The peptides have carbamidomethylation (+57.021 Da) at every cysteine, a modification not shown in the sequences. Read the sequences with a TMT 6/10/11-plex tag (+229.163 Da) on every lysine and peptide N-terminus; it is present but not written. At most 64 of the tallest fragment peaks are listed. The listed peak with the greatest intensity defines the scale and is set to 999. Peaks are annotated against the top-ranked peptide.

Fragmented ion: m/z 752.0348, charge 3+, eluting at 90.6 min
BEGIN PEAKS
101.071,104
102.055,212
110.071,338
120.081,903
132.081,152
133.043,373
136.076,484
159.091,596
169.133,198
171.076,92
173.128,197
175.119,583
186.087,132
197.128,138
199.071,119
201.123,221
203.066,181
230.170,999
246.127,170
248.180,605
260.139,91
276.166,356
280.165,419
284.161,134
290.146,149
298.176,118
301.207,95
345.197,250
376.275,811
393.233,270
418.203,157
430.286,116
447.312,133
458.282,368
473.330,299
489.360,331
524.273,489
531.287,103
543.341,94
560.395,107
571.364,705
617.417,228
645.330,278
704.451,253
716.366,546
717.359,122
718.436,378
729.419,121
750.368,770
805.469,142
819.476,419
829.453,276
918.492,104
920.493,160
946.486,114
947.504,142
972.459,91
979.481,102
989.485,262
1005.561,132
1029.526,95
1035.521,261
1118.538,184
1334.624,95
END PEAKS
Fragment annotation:
ion	m/z
y1 +R	175.119
y2 +D	290.146
y3 +Q	418.203
y4 +L	531.287
y5 +N	645.330
y6 +A	716.366
y7 +L	829.453
y8 +C	989.485
y9 +E	1118.538
b1 +D	345.197
b2 +L	458.282
b3 +L	571.364
b4 +F	718.436
b5 +S	805.469
b6 +D	920.493
b7 +D	1035.521
y8-NH3	972.459
a2	430.286
imm. Q	101.071
imm. E	102.055
imm. F	120.081
imm. C(cam)	133.043
cleaved tag	230.170
Top hit: DLLFSDDTECLANLQDR
Confidence in the match: near certain, 99%
Modifications: only the fixed ones
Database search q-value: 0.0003
Neutral mass: 2253.083 Da

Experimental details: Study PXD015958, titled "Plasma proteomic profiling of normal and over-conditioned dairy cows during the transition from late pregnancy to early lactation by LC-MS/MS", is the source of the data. The biological material was derived from Bos taurus. Proteins were digested with trypsin. Spectra from Q Exactive Plus.